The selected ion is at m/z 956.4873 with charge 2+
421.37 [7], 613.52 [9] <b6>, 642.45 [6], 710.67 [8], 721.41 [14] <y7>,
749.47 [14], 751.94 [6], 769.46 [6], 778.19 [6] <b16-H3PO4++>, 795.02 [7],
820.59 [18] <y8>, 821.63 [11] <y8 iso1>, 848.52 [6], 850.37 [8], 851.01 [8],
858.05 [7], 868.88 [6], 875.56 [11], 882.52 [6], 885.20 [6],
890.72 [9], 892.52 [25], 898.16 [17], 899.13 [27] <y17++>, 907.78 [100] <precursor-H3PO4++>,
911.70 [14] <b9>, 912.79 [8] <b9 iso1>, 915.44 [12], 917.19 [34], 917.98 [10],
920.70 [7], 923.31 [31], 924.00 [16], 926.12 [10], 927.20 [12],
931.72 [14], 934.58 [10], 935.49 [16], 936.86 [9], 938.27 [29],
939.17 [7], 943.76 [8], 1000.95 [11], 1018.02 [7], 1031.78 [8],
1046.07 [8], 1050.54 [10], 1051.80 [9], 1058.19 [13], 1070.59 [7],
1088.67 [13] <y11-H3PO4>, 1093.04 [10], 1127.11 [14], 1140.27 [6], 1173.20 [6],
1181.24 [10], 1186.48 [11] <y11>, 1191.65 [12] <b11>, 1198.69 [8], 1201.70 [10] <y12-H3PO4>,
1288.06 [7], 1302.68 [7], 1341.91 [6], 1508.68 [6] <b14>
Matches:
1) DLGLDVIKGT(+79.97)VSTEGSIK (fairly confident)
Share of listed intensity explained: 33% | Cleavages seen: 7 of 17 | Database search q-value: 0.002 | Neutral mass: 1910.960 Da | Stretches of unproven order: L2-V6, K8-G9, S12-E14, G15-K18

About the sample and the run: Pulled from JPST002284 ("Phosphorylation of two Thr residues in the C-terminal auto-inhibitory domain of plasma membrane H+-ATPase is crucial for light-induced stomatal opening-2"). The material is from Arabidopsis thaliana. Experimental condition: material: guard cell protoplasts; extract: phosphopeptide enrichment (HAMMOC titania). Digest: trypsin. MS used: LTQ Orbitrap. MS2 resolution: low (0.5 m/z tolerance).